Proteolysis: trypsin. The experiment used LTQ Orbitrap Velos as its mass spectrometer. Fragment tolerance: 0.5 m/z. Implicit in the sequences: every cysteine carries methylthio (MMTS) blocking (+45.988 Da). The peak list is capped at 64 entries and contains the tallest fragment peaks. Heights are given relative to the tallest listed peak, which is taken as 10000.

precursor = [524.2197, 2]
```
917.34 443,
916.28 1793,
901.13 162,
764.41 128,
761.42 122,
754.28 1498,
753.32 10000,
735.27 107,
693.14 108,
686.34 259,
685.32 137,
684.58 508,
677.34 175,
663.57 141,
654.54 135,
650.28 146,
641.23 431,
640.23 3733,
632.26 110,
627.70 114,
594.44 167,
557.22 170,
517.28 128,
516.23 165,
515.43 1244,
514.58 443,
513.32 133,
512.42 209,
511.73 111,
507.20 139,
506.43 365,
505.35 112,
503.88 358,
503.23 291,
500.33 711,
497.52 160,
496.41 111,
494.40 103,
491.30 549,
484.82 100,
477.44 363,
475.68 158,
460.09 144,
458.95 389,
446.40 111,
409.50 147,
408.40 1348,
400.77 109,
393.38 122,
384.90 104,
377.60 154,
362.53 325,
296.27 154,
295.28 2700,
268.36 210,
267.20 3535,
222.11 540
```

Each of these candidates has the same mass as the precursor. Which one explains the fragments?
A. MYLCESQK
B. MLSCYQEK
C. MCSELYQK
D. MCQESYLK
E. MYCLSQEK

(A)

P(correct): 99%
Explained peaks: y4 at 491.30 | y5 at 640.23 | y6 at 753.32 | y7 at 916.28 | y7(2+) at 458.95 | b2 at 295.28 | b3 at 408.40 | b5 at 686.34 | a2 at 267.20 | prec-H2O(2+) at 515.43 | b3 13C at 409.50 | y5 13C at 641.23 | y6 13C at 754.28 | y7 13C at 917.34